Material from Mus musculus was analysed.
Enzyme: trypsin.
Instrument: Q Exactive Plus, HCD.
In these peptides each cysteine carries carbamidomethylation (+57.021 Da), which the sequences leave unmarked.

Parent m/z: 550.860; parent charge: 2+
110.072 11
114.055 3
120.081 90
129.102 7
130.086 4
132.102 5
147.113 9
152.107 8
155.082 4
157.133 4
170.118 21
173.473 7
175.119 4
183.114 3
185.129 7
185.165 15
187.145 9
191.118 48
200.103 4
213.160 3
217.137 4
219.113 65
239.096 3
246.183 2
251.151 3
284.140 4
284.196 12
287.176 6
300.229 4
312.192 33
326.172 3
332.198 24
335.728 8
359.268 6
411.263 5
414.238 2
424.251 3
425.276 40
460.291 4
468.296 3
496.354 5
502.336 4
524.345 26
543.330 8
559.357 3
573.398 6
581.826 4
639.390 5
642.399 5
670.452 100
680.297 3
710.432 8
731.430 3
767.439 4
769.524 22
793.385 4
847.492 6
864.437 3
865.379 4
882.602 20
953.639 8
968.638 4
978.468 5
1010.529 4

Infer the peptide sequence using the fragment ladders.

Precursor at m/z 550.860 and 2+, hence neutral mass 1099.705 Da.

y ladder as read from the C-terminus, with water plus a proton (19.018) as the base:
y1 147.113: +128.095 = K
y2 246.183: +99.070 = V
y3 359.268: +113.085 = L/I
y? 573.398: +214.130 = perhaps L/I + T (order unknown)
y? 670.452: +97.054 = P
y? 769.524: +99.072 = V
y? 882.602: +113.078 = L/I
y? 953.639: +71.037 = A
Delta (MH+ - last y): 147.07 = F

Beginning at a proton (1.007), read the b ions from the N-terminus:
b2 219.113: +218.106 = perhaps A + F (order unknown)
b3 332.198: +113.085 = L/I

Sequence with mass gaps: FALVP(214.130 Da)LVK. L stands for leucine or isoleucine, which have the same mass.

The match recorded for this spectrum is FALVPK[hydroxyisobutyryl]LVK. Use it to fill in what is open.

K[hydroxyisobutyryl] weighs 214.132, for the gap of 214.130.
The whole peptide comes to 1099.701 Da, against 1099.705 measured.

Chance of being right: 90%
Matched peaks:
m/z 120.081: imm(F)
m/z 129.102: y1-H2O
m/z 130.086: y1-NH3
m/z 147.113: y1
m/z 157.133: int(AL-CO)
m/z 185.129: int(AL)
m/z 185.165: int(LV-CO)
m/z 191.118: a2
m/z 213.160: int(LV)
m/z 219.113: b2
m/z 246.183: y2
m/z 284.196: int(ALV)
m/z 312.192: int(PK[hydroxyisobutyryl])
m/z 332.198: b3
m/z 335.728: y5++
m/z 359.268: y3
m/z 411.263: int(VPK[hydroxyisobutyryl])
m/z 425.276: int(PK[hydroxyisobutyryl]L)
m/z 524.345: int(LVPK[hydroxyisobutyryl])
m/z 573.398: y4
m/z 670.452: y5
m/z 769.524: y6
m/z 882.602: y7
m/z 953.639: y8